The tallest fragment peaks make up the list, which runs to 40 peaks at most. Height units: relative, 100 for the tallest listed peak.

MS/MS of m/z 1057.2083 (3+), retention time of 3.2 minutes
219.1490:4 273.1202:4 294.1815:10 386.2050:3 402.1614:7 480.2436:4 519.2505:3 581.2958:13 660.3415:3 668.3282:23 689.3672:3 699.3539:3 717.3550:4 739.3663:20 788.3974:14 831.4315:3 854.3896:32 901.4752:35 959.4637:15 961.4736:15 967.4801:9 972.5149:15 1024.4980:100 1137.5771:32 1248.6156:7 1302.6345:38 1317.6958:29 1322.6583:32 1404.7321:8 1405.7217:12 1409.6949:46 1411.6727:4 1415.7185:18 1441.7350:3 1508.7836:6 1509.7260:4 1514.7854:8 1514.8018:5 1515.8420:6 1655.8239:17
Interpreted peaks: 273.1202 = int(SGQ), 294.1815 = y2+, 386.2050 = int(SGQL), 402.1614 = int(ATND), 480.2436 = y4+, 581.2958 = y5+, 668.3282 = y6+, 689.3672 = a7+, 699.3539 = b7-H2O+, 717.3550 = b7+, 739.3663 = y7+, 788.3974 = b8+, 854.3896 = y8+, 901.4752 = b9+, 967.4801 = y9+, 972.5149 = b10+, 1024.4980 = y10+, 1137.5771 = y11+, 1248.6156 = y12-NH3+, 1302.6345 = b13+, 1322.6583 = y13+, 1409.6949 = y14+, 1415.7185 = b14+, 1508.7836 = y15+, 1514.7854 = b15+, 1655.8239 = y16+
Possible identities:
#1 AIGPYSQAIATNDLVFVSGQLGIDASTGEFK (confidence 99%)
PTMs: none; Molecular formula: C142H221N35O47; Monoisotopic mass: 3168.5979 Da; Share of listed intensity explained: 81%; Cleavages seen: 19 of 30; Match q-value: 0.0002

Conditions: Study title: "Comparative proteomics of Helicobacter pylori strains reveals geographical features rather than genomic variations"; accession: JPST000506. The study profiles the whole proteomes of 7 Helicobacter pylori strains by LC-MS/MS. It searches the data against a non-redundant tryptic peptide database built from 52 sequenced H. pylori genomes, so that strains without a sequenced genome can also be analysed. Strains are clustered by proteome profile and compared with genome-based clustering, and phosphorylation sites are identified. Sample conditions: organism: Helicobacter pylori. Proteolysis was carried out with trypsin.